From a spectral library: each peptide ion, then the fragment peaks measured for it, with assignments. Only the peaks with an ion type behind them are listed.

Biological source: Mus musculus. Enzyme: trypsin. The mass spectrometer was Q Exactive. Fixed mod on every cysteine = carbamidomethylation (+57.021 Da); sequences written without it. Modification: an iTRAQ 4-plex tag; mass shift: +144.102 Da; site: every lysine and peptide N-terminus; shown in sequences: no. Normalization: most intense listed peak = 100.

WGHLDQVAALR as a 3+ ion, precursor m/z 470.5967
(101.071, 16) [immonium Q]
(110.071, 100) [immonium H]
(145.109, 39) [whole tag]
(158.092, 17) [y1-NH3]
(159.091, 10) [immonium W]
(175.119, 75) [y1]
(263.138, 15) [b3++]
(271.176, 12) [y2-NH3]
(308.172, 11) [int(GHL)]
(359.240, 11) [y3]
(377.194, 27) [b5++]
(430.277, 36) [y4]
(441.222, 9) [b6++]
(497.271, 24) [a3]
(525.270, 31) [b3]
(529.346, 32) [y5]
(640.378, 17) [y6-NH3]
(657.405, 15) [y6]
(753.380, 11) [b5]
(772.430, 14) [y7]
ID confidence: 99%

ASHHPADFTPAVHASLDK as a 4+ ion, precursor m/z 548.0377
(110.071, 99) [immonium H]
(120.081, 7) [immonium F]
(141.102, 15) [int(PA-CO)]
(145.108, 25) [whole tag]
(169.097, 19) [int(PA)]
(181.109, 6) [int(HA-CO)]
(209.103, 13) [int(HA)]
(284.124, 25) [int(PAD)]
(289.152, 16) [b4++]
(291.215, 100) [y1]
(303.178, 8) [b2]
(373.197, 8) [b6++]
(406.242, 20) [y2]
(407.731, 18) [y6++]
(412.242, 30) [a3]
(422.226, 9) [b3-H2O]
(430.710, 22) [b7++]
(440.237, 45) [b3]
(504.244, 13) [b8++]
(519.326, 11) [y3]
(532.241, 7) [int(PADFT)]
(541.313, 14) [y9++]
(545.763, 38) [b9-H2O++]
(554.769, 14) [b9++]
(577.296, 25) [b4]
(603.294, 7) [b10++]
(606.358, 43) [y4]
(638.813, 15) [b11++]
(677.396, 48) [y5]
(814.454, 24) [y6]
(1081.616, 15) [y9]
(1090.516, 6) [b9-H2O]
ID confidence: 99%

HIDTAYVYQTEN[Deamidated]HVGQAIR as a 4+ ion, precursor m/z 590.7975
(110.071, 26) [immonium H]
(136.076, 100) [immonium Y]
(145.108, 42) [whole tag]
(158.092, 8) [y1-NH3]
(175.119, 38) [y1]
(288.203, 14) [y2]
(395.252, 8) [b2]
(510.281, 17) [b3]
(544.321, 38) [y5]
(593.315, 20) [b4-H2O]
(611.326, 8) [b4]
(618.803, 8) [y11-NH3++]
(643.389, 28) [y6]
(664.356, 20) [b5-H2O]
(682.366, 34) [b5]
(780.448, 29) [y7]
(845.428, 20) [b6]
(895.476, 15) [y8]
(1125.566, 9) [y10]
ID confidence: 99%

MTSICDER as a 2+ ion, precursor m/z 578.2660
(133.043, 4) [immonium C(cam)]
(145.108, 34) [whole tag]
(158.092, 8) [y1-NH3]
(175.119, 41) [y1]
(248.154, 7) [a1]
(276.064, 5) [int(CD)]
(276.149, 11) [b1]
(286.151, 5) [y2-H2O]
(287.135, 6) [y2-NH3]
(304.161, 100) [y2]
(377.197, 4) [b2]
(405.107, 4) [int(CDE)]
(419.190, 3) [y3]
(446.218, 14) [b3-H2O]
(464.229, 14) [b3]
(559.303, 10) [b4-H2O]
(562.192, 7) [y4-NH3]
(692.304, 6) [y5]
(779.334, 13) [y6]
(852.371, 13) [b6]
(880.383, 38) [y7]
ID confidence: 99%